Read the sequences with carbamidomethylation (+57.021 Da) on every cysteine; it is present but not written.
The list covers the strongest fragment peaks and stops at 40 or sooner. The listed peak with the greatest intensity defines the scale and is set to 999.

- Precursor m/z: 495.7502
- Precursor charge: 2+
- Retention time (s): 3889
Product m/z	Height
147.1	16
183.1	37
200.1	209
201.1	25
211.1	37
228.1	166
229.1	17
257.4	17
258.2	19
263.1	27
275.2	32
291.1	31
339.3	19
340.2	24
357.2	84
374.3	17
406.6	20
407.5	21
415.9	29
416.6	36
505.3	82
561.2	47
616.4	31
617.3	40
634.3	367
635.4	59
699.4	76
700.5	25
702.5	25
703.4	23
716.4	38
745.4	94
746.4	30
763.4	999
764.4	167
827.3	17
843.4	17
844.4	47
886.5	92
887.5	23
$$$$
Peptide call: NLEEMVQK
P(correct): 0.99
PTMs: none
Elemental formula: C41H71N11O15S
Monoisotopic mass: 989.4852 Da
Precursor mass error: +0.7 ppm
Intensity explained: 82%
Bonds covered: 6 of 7
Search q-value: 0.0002
Order taken from the database: N1-L2
Interpreted peaks: 147.1 (y1) | 200.1 (a2) | 211.1 (b2-NH3) | 228.1 (b2) | 258.2 (y2-NH3) | 275.2 (y2) | 340.2 (b3-NH3) | 357.2 (b3 or y3-NH3) | 374.3 (y3) | 505.3 (y4) | 616.4 (y5-H2O) | 634.3 (y5) | 635.4 (y5 iso1) | 699.4 (b6-NH3) | 700.5 (b6-NH3 iso1) | 716.4 (b6) | 745.4 (y6-H2O) | 763.4 (y6) | 764.4 (y6 iso1) | 827.3 (b7-NH3) | 844.4 (b7)

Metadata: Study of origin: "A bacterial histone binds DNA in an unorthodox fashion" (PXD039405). Sample conditions: organism: Bdellovibrio bacteriovorus; material: cells; extract: sucrose gradient top fraction (soluble cytosolic proteins); method: LTQ Orbitrap Velos, CID, 120 min stepped gradient. For digestion, trypsin was used. The spectra were recorded with CID fragmentation. The fragment scans are low resolution (about ±0.5 m/z).